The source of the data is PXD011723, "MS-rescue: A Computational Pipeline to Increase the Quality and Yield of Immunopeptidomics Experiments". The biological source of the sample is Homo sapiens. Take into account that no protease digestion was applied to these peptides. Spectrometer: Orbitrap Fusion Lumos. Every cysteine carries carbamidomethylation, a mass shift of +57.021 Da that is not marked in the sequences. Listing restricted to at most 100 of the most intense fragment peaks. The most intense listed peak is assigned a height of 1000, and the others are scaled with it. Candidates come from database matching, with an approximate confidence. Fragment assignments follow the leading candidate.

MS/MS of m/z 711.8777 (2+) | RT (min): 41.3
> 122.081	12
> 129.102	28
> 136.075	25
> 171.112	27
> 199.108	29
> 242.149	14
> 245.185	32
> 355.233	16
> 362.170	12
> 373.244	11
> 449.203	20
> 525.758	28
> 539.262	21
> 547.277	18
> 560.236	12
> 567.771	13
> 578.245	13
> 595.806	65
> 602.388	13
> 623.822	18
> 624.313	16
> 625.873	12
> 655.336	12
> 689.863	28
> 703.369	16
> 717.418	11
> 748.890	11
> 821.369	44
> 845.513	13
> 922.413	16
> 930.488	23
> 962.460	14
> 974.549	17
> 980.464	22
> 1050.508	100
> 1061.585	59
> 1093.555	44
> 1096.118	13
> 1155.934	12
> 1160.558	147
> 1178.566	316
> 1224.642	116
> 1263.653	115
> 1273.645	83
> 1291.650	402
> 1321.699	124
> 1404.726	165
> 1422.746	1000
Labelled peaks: 136.075 immonium Y | 171.112 a2 | 199.108 b2 | 242.149 int(QI) | 245.185 y2 | 355.233 y3-18 | 362.170 b3 | 373.244 y3 | 449.203 b4 | 525.758 b9^2+ | 560.236 b5-18 | 578.245 b5 | 602.388 y5 | 703.369 prec-17^2+ | 717.418 y6 | 821.369 b7 | 845.513 y7 | 922.413 b8 | 974.549 y8 | 1050.508 b9 | 1061.585 y9 | 1160.558 b10-18 | 1178.566 b10 | 1224.642 y10 | 1263.653 a11 | 1273.645 b11-18 | 1291.650 b11 | 1321.699 y11 | 1422.746 prec
Rank 1: TPYSEKDTKQIL
Posterior probability: 99%
PTMs: none; Elemental formula: C63H103N15O22; Matched intensity: 84%; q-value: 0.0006